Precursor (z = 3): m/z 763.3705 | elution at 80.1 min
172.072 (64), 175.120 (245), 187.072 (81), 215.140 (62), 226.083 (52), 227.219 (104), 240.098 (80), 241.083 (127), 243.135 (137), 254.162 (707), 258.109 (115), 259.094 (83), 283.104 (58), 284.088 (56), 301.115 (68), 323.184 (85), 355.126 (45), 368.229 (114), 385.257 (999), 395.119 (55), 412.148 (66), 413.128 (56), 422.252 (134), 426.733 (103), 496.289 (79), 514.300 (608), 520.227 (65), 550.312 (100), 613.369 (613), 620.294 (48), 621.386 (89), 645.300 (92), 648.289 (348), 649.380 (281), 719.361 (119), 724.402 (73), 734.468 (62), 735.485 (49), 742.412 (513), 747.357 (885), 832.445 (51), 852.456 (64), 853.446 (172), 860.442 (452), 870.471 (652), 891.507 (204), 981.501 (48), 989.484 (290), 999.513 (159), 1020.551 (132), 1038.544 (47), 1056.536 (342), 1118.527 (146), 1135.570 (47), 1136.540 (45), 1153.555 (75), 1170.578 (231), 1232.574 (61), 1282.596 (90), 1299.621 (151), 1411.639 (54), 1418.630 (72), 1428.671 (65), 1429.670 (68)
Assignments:
172.072,int NG
175.120,y1
187.072,int GE
215.140,int LE-CO
240.098,int EQ-H2O
241.083,int EE-H2O
243.135,int LE
254.162,b2
258.109,int EQ
259.094,int EE
283.104,int ENG-H2O
301.115,int ENG
323.184,b3-H3PO4
368.229,y3-NH3
385.257,y3
422.252,b4-H3PO4
426.733,y7-H2O(2+)
496.289,y4-H2O
514.300,y4
520.227,b4
550.312,b6-H3PO4
613.369,y5
620.294,a6
645.300,b12(2+)
648.289,b6
649.380,b7-H3PO4
719.361,a7
724.402,y6-H2O
742.412,y6
747.357,b7
832.445,a8
852.456,y7-H2O
853.446,y7-NH3
860.442,b8
870.471,y7
891.507,b9-H3PO4
981.501,y8-H2O
989.484,b9
999.513,y8
1020.551,b10-H3PO4
1056.536,y9
1118.527,b10
1153.555,y10-NH3
1170.578,y10
1232.574,b11
1282.596,y11-NH3
1299.621,y11
1411.639,y12-NH3
1418.630,b13
1428.671,y12
1429.670,y12 13C
Leading candidate: RPS[Phospho]VGAVLEENGEQEVEPLR 95%
Calculated mass: 2287.0846 Da
Share of listed intensity explained: 93%
Backbone bonds with an ion: 15 of 19
Protein: Eukaryotic translation initiation factor 4 gamma 3 isoform X1 (eif4g3b, A0AC58IL91)
Residues: 718-737
Organism: Danio rerio

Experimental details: The material is from Danio rerio. Proteins were proteolysed with trypsin. Ions fragmented via HCD.